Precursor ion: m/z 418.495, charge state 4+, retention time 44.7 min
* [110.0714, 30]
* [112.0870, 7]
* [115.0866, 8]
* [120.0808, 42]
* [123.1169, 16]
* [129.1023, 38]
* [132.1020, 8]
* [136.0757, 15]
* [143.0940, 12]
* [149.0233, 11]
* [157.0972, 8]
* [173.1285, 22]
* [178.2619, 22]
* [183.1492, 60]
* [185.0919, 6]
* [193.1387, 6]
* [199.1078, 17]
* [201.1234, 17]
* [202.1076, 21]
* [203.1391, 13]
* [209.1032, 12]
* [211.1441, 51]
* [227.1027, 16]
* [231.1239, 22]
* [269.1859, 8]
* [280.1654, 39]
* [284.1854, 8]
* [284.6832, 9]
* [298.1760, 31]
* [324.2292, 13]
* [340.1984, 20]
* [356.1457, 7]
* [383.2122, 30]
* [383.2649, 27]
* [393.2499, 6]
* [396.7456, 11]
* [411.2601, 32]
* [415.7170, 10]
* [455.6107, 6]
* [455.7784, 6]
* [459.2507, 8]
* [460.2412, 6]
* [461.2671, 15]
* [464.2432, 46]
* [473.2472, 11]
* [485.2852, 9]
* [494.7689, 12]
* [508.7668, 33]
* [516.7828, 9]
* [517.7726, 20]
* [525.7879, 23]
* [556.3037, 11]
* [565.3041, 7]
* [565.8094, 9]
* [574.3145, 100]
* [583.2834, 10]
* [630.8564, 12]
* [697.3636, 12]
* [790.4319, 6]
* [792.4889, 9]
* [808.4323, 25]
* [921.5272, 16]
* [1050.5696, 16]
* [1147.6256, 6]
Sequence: LSPLLPEEARPKHAL - secure
Chemical formula: C76H127N21O21 | Explained intensity: 60% | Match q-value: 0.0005 | Organism: Homo sapiens | Order taken from the database: L1-S2, A9-K12
Peak annotations: y1 (132.1020), y2 (203.1391), y3 (340.1984), y7 (792.4889), y7++ (396.7456), y8 (921.5272), y8++ (461.2671), y9 (1050.5696), y9++ (525.7879), y10 (1147.6256), y10++ (574.3145), y10+++ (383.2122), y11++ (630.8564), b2 (201.1234), b3 (298.1760), b4 (411.2601), y9-H2O++ (516.7828), y10-H2O++ (565.3041), b3-H2O (280.1654), b4-H2O (393.2499), a2 (173.1285), a4 (383.2649), internal-SP-CO (157.0972), internal-PL-CO (183.1492), internal-SP (185.0919), internal-PE-CO (199.1078), internal-HA (209.1032), internal-PL (211.1441), internal-PE (227.1027), internal-PLL (324.2292), internal-PEE (356.1457), internal-PEEAR (583.2834), H immonium (110.0714), R-NH3 immonium (112.0870)

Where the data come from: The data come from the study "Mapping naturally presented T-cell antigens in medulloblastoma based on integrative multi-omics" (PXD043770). Sample from Homo sapiens. Sample details: material: brain tumor tissue; clinical group: medulloblastoma; extract: HLA class II immunoprecipitation (Tü39 and L243). The workflow contained no protease digestion step. MS2 spectra: HCD, acquired on Orbitrap Fusion Lumos.